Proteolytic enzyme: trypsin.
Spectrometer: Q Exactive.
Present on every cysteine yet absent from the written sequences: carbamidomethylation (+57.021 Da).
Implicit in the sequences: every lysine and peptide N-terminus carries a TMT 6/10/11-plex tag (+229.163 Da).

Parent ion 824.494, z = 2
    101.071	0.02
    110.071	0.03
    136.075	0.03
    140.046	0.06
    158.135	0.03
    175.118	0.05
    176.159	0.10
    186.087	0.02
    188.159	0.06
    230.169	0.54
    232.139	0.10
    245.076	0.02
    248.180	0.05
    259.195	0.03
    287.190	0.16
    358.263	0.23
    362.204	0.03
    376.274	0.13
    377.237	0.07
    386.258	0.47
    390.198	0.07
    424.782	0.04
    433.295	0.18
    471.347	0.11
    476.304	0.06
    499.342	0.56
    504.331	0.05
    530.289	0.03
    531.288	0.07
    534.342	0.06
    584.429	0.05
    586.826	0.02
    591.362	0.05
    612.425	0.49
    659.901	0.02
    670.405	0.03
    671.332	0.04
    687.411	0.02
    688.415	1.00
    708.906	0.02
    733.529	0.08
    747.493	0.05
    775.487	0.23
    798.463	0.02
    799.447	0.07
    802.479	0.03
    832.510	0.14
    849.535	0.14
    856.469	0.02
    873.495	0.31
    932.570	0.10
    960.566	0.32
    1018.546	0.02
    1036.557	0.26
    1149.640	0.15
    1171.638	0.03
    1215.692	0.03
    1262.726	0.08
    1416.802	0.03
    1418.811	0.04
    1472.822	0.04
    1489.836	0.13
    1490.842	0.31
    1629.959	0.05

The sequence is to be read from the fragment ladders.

Neutral precursor mass: 1646.973 Da, from m/z 824.494 at charge 2+.

y ladder as read from the C-terminus, with water plus a proton (19.018) as the base:
y1 376.274: +357.256 = K(+229.16)
y2 433.295: +57.021 = G
y3 534.342: +101.047 = T
y4 591.362: +57.020 = G
y5 688.415: +97.053 = P
y7 873.495: +185.080 = a mass that would fit A + N, or G + Q
y8 1036.557: +163.062 = Y
y9 1149.640: +113.083 = L/I
y10 1262.726: +113.086 = L/I
Step from the last y ion to MH+: 385.25 = a mass that would fit R, or G + V, after taking off the terminal +229.16

The b ions, taken from the N-terminus, build up from a proton (1.007):
b1 287.190: +286.183 = G with the terminal +229.16
b2 386.258: +99.068 = V
b3 499.342: +113.084 = L/I
b4 612.425: +113.083 = L/I
b5 775.487: +163.062 = Y
b6 832.510: +57.023 = G
b7 960.566: +128.056 = Q
b? 1215.692: +255.126 = residues not identified by this step
Gap from the last b ion to MH+ - H2O: 414.28 = a mass that would fit G + K(+229.16)

The peptide GVILYGQPGTGK is the match, with a theoretical mass of 1646.976 Da. Telling L from I takes more than these masses.

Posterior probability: 0.99
Labelled peaks:
101.071: imm(Q)
136.075: imm(Y)
186.087: int(GQ)
230.169: tag ion
259.195: a1+
287.190: b1+
358.263: a2+
376.274: y1+
386.258: b2+
433.295: y2+
471.347: a3+
499.342: b3+
534.342: y3+
584.429: a4+
591.362: y4+
612.425: b4+
670.405: y5-H2O+
688.415: y5+
747.493: a5+
775.487: b5+
798.463: y6-H2O+
799.447: y6-NH3+
832.510: b6+
856.469: y7-NH3+
873.495: y7+
932.570: a7+
960.566: b7+
1018.546: y8-H2O+
1036.557: y8+
1149.640: y9+
1215.692: b10+
1262.726: y10+